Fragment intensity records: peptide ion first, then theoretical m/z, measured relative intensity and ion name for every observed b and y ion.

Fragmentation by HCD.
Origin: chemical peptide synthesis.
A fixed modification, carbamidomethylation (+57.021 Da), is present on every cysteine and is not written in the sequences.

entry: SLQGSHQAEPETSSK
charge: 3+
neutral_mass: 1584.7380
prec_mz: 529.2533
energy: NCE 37
productMz: [147.113,161.092,201.123,234.145,321.177,324.664,329.182,422.225,551.267,557.262,600.778,629.289,648.320,676.807,777.362,809.390,848.400,938.433,976.458,1113.517]
abundance: [22,1,31,30,33,14,1,41,10,18,4,11,100,1,11,2,32,2,14,4]
annotation: ["y1","y3++","b2","y2","y3","y6++","b3","y4","y5","y10++","y11++","y12++","y6","b13++","y7","b8","y8","b9","y9","y10"]

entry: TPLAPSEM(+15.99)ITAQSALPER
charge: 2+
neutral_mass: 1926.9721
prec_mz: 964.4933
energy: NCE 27
productMz: [175.119,199.108,312.192,383.229,401.214,514.298,567.314,585.336,672.367,681.340,696.356,773.383,800.426,808.901,843.392,865.443,871.463,913.969,956.476,972.511,1057.523,1085.595,1232.630,1361.673,1448.705,1527.772,1545.758,1616.795,1729.879]
abundance: [5,10,39,71,47,8,1,4,13,1,3,88,11,29,2,4,11,13,4,25,3,9,8,4,6,10,100,12,4]
annotation: ["y1","b2","b3","b4","y3","y4","b6","y5","y6","y12++","b7","y14++","y7","y15++","b8","y16++","y8","y17++","b9","y9","b10","y10","y11","y12","y13","b15","y14","y15","y16"]

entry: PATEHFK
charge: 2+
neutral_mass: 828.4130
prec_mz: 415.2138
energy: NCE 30
productMz: [147.113,169.097,268.627,294.181,331.169,366.687,399.187,431.240,536.246,560.283,661.330,683.315,732.367]
abundance: [35,33,4,26,2,2,8,33,25,11,57,6,100]
annotation: ["y1","b2","b5++","y2","y5++","y6++","b4","y3","b5","y4","y5","b6","y6"]

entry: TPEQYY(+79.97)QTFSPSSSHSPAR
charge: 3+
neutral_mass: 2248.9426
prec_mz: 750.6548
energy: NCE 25
productMz: [175.119,199.108,284.154,327.670,328.150,343.209,371.186,414.702,430.241,456.209,463.228,506.744,567.300,580.278,619.272,630.802,694.831,741.364,816.346,828.396,862.302,897.878,910.862,925.449,954.378,961.907,990.360,1012.481,1026.428,1038.423,1074.955,1091.408,1159.549,1238.477,1260.597,1325.509]
abundance: [6,10,2,4,9,12,6,1,16,12,100,60,10,13,5,10,7,18,19,12,9,25,2,74,10,7,12,35,11,2,1,17,6,8,2,7]
annotation: ["y1","b2","y5++","y6++","b3","y3","y7++","y8++","y4","b4","y9++","y10++","y5","y11++","b5","y12++","y13++","y7","y14++","y8","b6","y15++","b15++","y9","b16++","y16++","b7","y10","y17++","b18++","y18++","b8","y11","b9","y12","b10"]

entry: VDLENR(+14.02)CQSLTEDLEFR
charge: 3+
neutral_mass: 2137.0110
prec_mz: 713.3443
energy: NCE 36
productMz: [175.119,215.103,322.187,328.187,451.230,564.314,679.341,808.384,841.402,901.420,905.923,909.431,962.465,1019.979,1022.515,1109.547,1116.510]
abundance: [32,51,72,7,11,86,49,58,51,8,40,100,71,84,23,32,10]
annotation: ["y1","b2","y2","b3","y3","y4","y5","y6","y13++","b7","y14++","y7","y15++","y16++","y8","y9","b9"]

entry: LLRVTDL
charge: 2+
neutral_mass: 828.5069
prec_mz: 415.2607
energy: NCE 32
productMz: [132.102,227.175,247.129,383.277,482.345,583.393,603.346,698.420,716.430]
abundance: [46,8,19,25,7,16,54,100,47]
annotation: ["y1","b2","y2","b3","b4","b5","y5","b6","y6"]

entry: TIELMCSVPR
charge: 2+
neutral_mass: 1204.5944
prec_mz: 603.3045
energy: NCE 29
productMz: [175.119,215.139,272.172,344.182,371.240,375.175,457.266,458.272,618.303,749.343,862.427,991.470]
abundance: [3,47,18,22,4,5,6,12,35,40,38,100]
annotation: ["y1","b2","y2","b3","y3","y6++","b4","y4","y5","y6","y7","y8"]

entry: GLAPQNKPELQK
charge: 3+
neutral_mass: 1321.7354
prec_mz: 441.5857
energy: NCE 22
productMz: [171.113,242.150,468.251,492.777,541.304,576.822,614.351,856.489]
abundance: [28,11,2,3,100,90,3,2]
annotation: ["b2","b3","b9++","y8++","y9++","y10++","y5","y7"]

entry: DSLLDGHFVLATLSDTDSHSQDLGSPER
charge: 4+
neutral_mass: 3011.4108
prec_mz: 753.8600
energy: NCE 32
productMz: [175.119,203.066,316.150,401.214,488.246,545.268,549.285,563.268,584.803,606.784,635.327,658.352,664.297,714.821,735.385,738.342,772.335,773.379,815.851,823.391,842.398,871.409,872.393,885.410,901.437,922.917,966.469,984.479,988.469,1014.977,1064.511,1097.563,1125.528,1168.600,1269.647]
abundance: [18,9,11,13,4,19,8,4,11,16,9,20,5,24,6,9,32,14,100,4,6,6,23,13,16,16,25,29,21,8,5,19,6,56,7]
annotation: ["y1","b2","b3","y3","y4","y5","b10++","y10++","b11++","y11++","b12++","y6","y12++","y13++","b14++","b7","y14++","y7","y15++","b23+++","b24+++","b25+++","y16++","b8","y8","y17++","y27+++","b9","y9","y19++","y20++","b10","y10","b11","b12"]

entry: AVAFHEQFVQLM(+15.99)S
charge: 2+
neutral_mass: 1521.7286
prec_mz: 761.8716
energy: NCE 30
productMz: [106.050,171.113,242.150,253.085,366.169,465.727,494.228,515.261,526.277,579.291,593.296,635.833,641.300,655.320,783.378,930.447,1029.515,1157.574,1270.658]
abundance: [1,10,17,100,50,21,18,23,18,27,3,12,4,27,46,86,85,79,21]
annotation: ["y1","b2","b3","y2","y3","b8++","y4","b9++","b5","b10++","y5","b11++","y10++","b6","b7","b8","b9","b10","b11"]

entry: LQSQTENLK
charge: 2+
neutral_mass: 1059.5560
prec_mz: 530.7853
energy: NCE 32
productMz: [147.113,242.150,260.197,329.182,374.240,474.243,503.282,604.330,732.389,819.421,914.458,947.479]
abundance: [13,35,3,3,7,2,4,13,8,100,2,9]
annotation: ["y1","b2","y2","b3","y3","y8++","y4","y5","y6","y7","b8","y8"]

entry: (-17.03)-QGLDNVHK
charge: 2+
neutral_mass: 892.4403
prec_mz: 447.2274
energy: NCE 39
productMz: [147.113,169.061,249.145,282.145,284.172,306.659,363.201,383.240,391.711,397.172,497.283,511.215,610.283,612.310,725.394]
abundance: [42,22,4,8,100,7,4,16,2,15,19,5,3,30,1]
annotation: ["y1","b2","y4++","b3","y2","y5++","y6++","y3","y7++","b4","y4","b5","b6","y5","y6"]

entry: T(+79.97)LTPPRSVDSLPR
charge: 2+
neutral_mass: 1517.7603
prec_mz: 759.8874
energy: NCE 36
productMz: [175.119,272.172,385.256,465.262,472.288,513.788,562.315,587.315,612.838,669.380,686.383,773.415,1026.569,1123.622]
abundance: [12,12,3,2,100,1,47,3,6,71,2,8,2,3]
annotation: ["y1","y2","y3","y8++","y4","y9++","y10++","y5","y11++","y12++","y6","y7","y9","y10"]

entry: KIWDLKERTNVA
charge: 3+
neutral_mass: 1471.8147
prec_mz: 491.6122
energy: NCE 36
productMz: [189.123,242.186,409.230,428.266,457.261,465.772,523.285,535.311,543.293,560.315,585.835,616.325,642.857,656.377,672.867,689.358,692.391,817.453,913.514,930.537,1045.564,1231.643]
abundance: [11,19,17,8,2,17,8,2,45,19,4,21,40,6,8,100,2,45,4,21,36,4]
annotation: ["y2","b2","y7++","b3","b7++","y8++","y9++","b8++","b4","y5","b9++","y10++","b10++","b5","y11++","y6","b11++","y7","b7","y8","y9","y10"]